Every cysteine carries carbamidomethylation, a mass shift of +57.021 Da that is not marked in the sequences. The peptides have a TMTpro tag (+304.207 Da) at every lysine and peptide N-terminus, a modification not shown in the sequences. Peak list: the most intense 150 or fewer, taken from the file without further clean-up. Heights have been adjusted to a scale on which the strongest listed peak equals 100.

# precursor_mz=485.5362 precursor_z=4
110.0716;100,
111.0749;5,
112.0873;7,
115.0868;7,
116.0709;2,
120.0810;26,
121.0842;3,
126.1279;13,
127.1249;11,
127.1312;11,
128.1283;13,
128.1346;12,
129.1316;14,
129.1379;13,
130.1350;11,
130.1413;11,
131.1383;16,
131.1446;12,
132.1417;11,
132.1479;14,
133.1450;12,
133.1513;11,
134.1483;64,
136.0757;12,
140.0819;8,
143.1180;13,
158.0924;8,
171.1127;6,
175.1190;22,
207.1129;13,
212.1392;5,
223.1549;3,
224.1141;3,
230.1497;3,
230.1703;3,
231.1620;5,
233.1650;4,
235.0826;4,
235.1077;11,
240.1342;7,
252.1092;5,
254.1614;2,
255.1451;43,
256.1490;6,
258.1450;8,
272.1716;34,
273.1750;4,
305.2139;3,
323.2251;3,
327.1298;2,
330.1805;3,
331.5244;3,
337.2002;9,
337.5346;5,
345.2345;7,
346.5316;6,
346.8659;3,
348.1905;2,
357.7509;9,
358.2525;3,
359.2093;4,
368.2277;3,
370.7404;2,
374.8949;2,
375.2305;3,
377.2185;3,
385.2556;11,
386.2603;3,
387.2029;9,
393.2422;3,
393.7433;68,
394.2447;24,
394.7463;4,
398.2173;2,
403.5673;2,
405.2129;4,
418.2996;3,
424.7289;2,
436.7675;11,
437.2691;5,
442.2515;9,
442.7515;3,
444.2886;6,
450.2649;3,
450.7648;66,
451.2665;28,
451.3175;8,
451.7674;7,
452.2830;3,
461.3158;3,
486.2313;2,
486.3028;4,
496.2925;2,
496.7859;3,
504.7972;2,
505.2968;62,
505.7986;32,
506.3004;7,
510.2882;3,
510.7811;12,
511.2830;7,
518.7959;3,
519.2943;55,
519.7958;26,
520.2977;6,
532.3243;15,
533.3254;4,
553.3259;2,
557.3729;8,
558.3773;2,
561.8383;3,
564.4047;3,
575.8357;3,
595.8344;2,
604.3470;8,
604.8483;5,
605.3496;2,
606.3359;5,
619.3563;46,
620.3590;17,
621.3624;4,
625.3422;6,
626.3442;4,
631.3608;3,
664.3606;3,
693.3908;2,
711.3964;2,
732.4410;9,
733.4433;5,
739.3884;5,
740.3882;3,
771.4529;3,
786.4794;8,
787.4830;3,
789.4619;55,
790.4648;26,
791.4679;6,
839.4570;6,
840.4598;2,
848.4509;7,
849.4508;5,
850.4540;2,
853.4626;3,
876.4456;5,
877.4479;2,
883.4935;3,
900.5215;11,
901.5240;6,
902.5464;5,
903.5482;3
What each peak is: y1 +R = 175.1190, y2 +P = 272.1716, y3 +I = 385.2556, y4 +F = 532.3243, y5 +S = 619.3563, y6 +I = 732.4410, y7 +G = 789.4619, y8 +I = 902.5464, b1 +R = 461.3158, b1^2 = 231.1620, b4 +LPN(deam) = 786.4794, b4^2 = 393.7433, b5 +N = 900.5215, b5^2 = 450.7648, b6^2 +H = 519.2943, b6^3 = 346.5316, b7^2 +I = 575.8357, b8^2 +G = 604.3470, y1-NH3 = 158.0924, y2-H2O = 254.1614, y2-NH3 = 255.1451, y3-NH3 = 368.2277, y7-H2O = 771.4529, b2-NH3 = 557.3729, b5-NH3 = 883.4935, b5-NH3^2 = 442.2515, b6-H2O^2 = 510.2882, b6-NH3^2 = 510.7811, b8-NH3^2 = 595.8344, IG-CO internal = 143.1180, IG internal = 171.1127, SF-CO internal = 207.1129, NH-CO internal = 224.1141, SF internal = 235.1077, GIS-H2O internal = 240.1342, NH internal = 252.1092, GIS internal = 258.1450, PN(deam)N internal = 327.1298, ISF-H2O internal = 330.1805, ISF internal = 348.1905, GISF internal = 405.2129, immonium H = 110.0716, immonium R-NH3 = 112.0873, immonium F = 120.0810, cleaved tag = 305.2139, reporter = 126.1279, reporter = 127.1249, reporter = 127.1312, reporter = 128.1283, reporter = 128.1346, reporter = 129.1316, reporter = 129.1379, reporter = 130.1350, reporter = 130.1413, reporter = 131.1383, reporter = 131.1446, reporter = 132.1417, reporter = 132.1479, reporter = 133.1450, reporter = 133.1513, reporter = 134.1483, immonium H isotope = 111.0749, immonium F isotope = 121.0842, y2-NH3 isotope = 256.1490, y2 isotope = 273.1750, b6^3 isotope = 346.8659, y3 isotope = 386.2603, b4^2 isotope = 394.2447, b4^2 2nd isotope = 394.7463, b5-NH3^2 isotope = 442.7515, b5^2 isotope = 451.2665, b5^2 2nd isotope = 451.7674, b6-NH3^2 isotope = 511.2830, b6^2 isotope = 519.7958, b6^2 2nd isotope = 520.2977, y4 isotope = 533.3254, b2-NH3 isotope = 558.3773, b8^2 isotope = 604.8483, b8^2 2nd isotope = 605.3496, y5 isotope = 620.3590, y5 2nd isotope = 621.3624, y6 isotope = 733.4433, b4 isotope = 787.4830, y7 isotope = 790.4648, y7 2nd isotope = 791.4679, b5 isotope = 901.5240, y8 isotope = 903.5482
Best candidate: RLPN(deam)NHIGISFIPR [good, 95%]
Modifications: deamidation on N4
Monoisotopic mass: 1938.1124 Da
Error: +1.7 ppm
Matched intensity: 77%
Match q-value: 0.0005
Protein: Filamin-B (FLNB, O75369)
Residues: 1956-1969
Organism: Homo sapiens

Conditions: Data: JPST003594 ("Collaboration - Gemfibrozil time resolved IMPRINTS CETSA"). The sample was obtained from Homo sapiens. The sample: strain: PC3; fraction: 17. Proteins were proteolysed with trypsin. Acquisition details: instrument Q Exactive, fragmentation HCD.